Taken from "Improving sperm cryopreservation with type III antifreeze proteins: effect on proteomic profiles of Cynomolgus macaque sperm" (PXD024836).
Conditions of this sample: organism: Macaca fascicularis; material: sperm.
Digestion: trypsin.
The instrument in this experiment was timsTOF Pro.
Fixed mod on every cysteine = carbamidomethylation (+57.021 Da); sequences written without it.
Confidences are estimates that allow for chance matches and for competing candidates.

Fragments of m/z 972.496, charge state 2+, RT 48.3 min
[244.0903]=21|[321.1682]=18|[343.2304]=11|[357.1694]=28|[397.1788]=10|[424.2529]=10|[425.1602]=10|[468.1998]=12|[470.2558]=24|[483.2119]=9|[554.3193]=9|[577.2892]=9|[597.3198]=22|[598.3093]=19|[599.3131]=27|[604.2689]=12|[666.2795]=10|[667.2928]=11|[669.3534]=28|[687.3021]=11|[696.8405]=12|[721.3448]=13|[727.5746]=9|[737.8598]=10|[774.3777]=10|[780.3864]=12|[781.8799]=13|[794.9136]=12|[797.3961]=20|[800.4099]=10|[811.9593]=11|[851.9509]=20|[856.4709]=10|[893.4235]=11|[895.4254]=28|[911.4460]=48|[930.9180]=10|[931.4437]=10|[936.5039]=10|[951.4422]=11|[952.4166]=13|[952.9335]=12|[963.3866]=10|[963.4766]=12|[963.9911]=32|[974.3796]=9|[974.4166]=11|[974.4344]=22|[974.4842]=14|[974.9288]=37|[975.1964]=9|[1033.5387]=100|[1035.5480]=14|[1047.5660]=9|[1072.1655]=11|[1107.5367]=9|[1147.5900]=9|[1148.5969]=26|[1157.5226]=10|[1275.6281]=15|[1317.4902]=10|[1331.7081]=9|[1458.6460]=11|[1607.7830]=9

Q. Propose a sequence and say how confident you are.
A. NELLQAQNPPELYLSSK, probability 99%

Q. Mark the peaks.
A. 321.17 y3 | 597.32 y5 | 936.50 y8 | 1033.54 y9 | 1147.59 y10 | 1275.63 y11 | 737.86 y13 2+ | 244.09 b2 | 357.17 b3 | 470.26 b4 | 598.31 b5 | 669.35 b6 | 797.40 b7 | 911.45 b8 | 780.39 b7-NH3 | 893.42 b8-H2O | 963.48 precursor-H2O 2+ | 963.99 precursor-NH3 2+

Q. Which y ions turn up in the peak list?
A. y3, y5, y8, y9, y10, y11 and y13.

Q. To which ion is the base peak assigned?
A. It is y9 at m/z 1033.5387: the last 9 residues (PPELYLSSK), charge 1+.

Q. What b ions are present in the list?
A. b2, b3, b4, b5, b6, b7 and b8.